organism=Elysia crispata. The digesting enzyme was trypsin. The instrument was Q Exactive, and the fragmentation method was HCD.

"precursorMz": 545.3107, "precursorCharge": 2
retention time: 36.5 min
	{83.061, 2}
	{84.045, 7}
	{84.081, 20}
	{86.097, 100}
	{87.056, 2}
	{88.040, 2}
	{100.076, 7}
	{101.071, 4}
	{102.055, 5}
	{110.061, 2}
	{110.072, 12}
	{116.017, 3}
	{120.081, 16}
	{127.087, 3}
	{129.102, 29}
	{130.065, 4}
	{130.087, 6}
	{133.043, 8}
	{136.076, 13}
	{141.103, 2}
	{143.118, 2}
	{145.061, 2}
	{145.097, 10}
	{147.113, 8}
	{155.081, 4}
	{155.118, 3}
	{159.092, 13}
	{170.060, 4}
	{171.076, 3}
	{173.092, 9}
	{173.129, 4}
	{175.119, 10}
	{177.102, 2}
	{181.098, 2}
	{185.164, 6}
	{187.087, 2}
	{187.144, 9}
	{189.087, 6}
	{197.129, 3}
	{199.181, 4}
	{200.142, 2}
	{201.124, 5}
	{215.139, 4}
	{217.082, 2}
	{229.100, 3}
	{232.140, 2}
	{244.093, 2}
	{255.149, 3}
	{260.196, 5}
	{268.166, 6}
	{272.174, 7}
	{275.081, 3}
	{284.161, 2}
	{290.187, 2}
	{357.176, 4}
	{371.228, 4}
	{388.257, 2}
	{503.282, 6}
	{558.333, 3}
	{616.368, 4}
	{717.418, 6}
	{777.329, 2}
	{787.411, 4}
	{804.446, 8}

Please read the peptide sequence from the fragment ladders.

The precursor is at m/z 545.3107, its charge is 2+, and its neutral mass is 1088.607 Da.

The y series is read from the C-terminus and starts from water plus a proton (19.018):
y1 147.113: +128.095 = K
y2 260.196: +113.083 = L/I
y3 388.257: +128.061 = Q
y4 503.282: +115.025 = D
y5 616.368: +113.086 = L/I
y6 717.418: +101.050 = T
y7 804.446: +87.028 = S
Beyond the last y ion, up to the whole peptide (MH+): 285.17 = an unassigned stretch

Putting the steps together: [285.17 Da]STLDQLK. This is not a full sequence. Any L could be I.

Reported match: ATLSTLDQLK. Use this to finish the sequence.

285.17: ATL, 285.169 by calculation
Whole peptide: calculated 1088.608 Da, measured 1088.607.

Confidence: 99%
Peak labels:
84.045: Imm-Q-NH3
84.081: Imm-K-NH3
86.097: Imm-L/I
88.040: Imm-D
101.071: Imm-Q
129.102: y1-H2O
130.087: y1-NH3
145.097: a2
147.113: y1
155.081: b2-H2O
171.076: int. ST-H2O
173.092: b2
173.129: int. LS-CO
187.144: int. TL-CO
189.087: int. ST
197.129: int. TL-H2O
201.124: int. LS
215.139: int. TL
244.093: int. DQ
260.196: y2
268.166: b3-H2O
357.176: int. LDQ
371.228: y3-NH3
388.257: y3
503.282: y4
616.368: y5
717.418: y6
804.446: y7